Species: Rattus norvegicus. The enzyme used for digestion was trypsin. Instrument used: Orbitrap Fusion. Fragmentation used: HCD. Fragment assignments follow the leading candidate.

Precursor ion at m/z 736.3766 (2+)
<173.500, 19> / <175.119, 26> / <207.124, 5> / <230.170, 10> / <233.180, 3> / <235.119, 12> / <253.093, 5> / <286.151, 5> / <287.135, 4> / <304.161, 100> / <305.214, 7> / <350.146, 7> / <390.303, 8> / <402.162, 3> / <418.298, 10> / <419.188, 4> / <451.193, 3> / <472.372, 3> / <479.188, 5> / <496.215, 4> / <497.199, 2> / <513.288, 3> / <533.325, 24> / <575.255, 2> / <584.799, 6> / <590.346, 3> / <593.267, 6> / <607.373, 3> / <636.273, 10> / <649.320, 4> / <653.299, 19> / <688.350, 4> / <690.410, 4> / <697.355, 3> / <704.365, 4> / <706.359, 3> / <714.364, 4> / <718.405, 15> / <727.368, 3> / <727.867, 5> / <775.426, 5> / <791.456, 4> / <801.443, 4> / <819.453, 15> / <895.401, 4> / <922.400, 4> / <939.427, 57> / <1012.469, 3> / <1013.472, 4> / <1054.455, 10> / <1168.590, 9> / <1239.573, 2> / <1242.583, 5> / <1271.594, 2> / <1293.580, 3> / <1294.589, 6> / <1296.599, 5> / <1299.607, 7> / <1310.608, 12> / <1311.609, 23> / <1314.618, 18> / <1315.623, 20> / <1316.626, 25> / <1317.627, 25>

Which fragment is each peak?
175.119 -> y1; 304.161 -> y2; 419.188 -> y3; 653.299 -> y5; 939.427 -> y8; 1054.455 -> y9; 418.298 -> b1; 533.325 -> b2; 590.346 -> b3; 718.405 -> b4; 819.453 -> b5; 1168.590 -> b8; 584.799 -> b8²⁺; 649.320 -> b9²⁺; 286.151 -> y2-H2O; 287.135 -> y2-NH3; 402.162 -> y3-NH3; 636.273 -> y5-NH3; 922.400 -> y8-NH3; 801.443 -> b5-H2O; 390.303 -> a1; 690.410 -> a4; 791.456 -> a5; 727.368 -> precursor-H2O²⁺; 727.867 -> precursor-NH3²⁺; 207.124 -> internal PH-CO; 235.119 -> internal PH; 253.093 -> internal HD; 350.146 -> internal PHD; 451.193 -> internal TPHD; 479.188 -> internal PHDE; 305.214 -> intact tag

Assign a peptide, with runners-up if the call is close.
  (+304.21)-LDGQTPHDER - 0.99